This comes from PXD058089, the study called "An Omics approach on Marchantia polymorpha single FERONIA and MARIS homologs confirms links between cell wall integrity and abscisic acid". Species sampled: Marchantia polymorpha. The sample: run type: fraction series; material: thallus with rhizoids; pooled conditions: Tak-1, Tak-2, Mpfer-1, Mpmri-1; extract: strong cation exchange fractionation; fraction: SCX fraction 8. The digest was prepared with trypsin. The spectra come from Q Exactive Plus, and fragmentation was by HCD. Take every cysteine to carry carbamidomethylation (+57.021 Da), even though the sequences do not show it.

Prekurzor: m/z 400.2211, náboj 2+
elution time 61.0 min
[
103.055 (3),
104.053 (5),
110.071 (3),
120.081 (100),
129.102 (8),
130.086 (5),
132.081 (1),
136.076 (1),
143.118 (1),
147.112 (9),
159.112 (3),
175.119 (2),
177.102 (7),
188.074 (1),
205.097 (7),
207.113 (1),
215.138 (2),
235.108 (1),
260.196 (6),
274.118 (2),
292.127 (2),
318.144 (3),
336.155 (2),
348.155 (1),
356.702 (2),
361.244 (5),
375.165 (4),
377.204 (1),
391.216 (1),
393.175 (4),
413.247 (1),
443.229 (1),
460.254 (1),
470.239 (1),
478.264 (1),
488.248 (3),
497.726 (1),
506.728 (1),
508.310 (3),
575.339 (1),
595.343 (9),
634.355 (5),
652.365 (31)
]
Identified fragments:
120.08: imm(F)
652.37: y6
595.34: y5
147.11: y1
129.10: y1-H2O
177.10: a2
205.10: b2
260.20: y2
634.36: y6-H2O
361.24: y3
130.09: y1-NH3
393.18: int(GSFT)
508.31: y4
318.14: int(SFT-H2O)
274.12: b3-H2O
336.16: int(SFT)
215.14: int(TL)
292.13: b3
207.11: int(SF-CO)
235.11: int(SF)
391.22: parent-H2O^2+
Possible identities: {"FGSFTLK": "99%"}
Chemical formula: C39H58N8O10
Share of listed intensity explained: 84%
Bond coverage: 6 of 6
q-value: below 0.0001
Source protein: Uridine 5'-monophosphate synthase (AXG93_977s1020, A0A176WBH2)
Taxon: Marchantia polymorpha